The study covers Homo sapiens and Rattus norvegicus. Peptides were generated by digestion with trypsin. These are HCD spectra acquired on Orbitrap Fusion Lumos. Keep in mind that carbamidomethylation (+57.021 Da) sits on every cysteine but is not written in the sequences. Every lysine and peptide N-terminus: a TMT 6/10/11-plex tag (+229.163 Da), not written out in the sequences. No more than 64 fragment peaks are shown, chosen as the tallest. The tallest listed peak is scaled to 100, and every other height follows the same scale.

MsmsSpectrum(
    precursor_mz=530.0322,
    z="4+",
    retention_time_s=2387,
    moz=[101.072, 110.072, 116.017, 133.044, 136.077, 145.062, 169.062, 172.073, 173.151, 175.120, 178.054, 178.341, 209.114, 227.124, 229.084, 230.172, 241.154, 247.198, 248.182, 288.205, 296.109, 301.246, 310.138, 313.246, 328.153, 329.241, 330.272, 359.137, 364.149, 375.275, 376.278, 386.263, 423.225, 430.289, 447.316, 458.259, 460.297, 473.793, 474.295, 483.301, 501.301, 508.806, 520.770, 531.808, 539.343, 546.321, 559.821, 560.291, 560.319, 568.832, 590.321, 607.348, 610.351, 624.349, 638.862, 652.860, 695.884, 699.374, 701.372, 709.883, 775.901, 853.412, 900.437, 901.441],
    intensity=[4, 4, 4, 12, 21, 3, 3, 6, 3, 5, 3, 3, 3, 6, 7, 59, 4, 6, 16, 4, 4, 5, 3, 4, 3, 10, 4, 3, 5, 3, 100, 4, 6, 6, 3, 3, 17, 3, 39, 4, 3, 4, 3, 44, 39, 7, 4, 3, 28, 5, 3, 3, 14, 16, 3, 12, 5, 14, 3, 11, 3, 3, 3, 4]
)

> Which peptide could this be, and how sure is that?
VTCKN(deam)GQGNCYK
Estimated probability: 0.99

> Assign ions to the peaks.
101.072 imm. Q, 133.044 imm. C(cam), 136.077 imm. Y, 172.073 int. GN, 230.172 tag ion, 301.246 a1, 329.241 b1, 376.278 y1, 430.289 b2, 474.295 b4 2+, 531.808 b5 2+, 539.343 y2, 560.319 b6 2+, 590.321 b3, 624.349 b7 2+, 652.860 b8 2+, 699.374 y3, 701.372 b9-NH3 2+, 709.883 b9 2+, 853.412 y5-NH3

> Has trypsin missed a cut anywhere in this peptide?
The missed-cleavage count is 1, with no cut after K4.

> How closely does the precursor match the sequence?
The error is -0.8 ppm relative to the theoretical m/z of 530.0326.

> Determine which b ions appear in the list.
b1, b2, b3, b4, b5, b6, b7, b8 and b9.

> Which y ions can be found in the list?
y1, y2 and y3.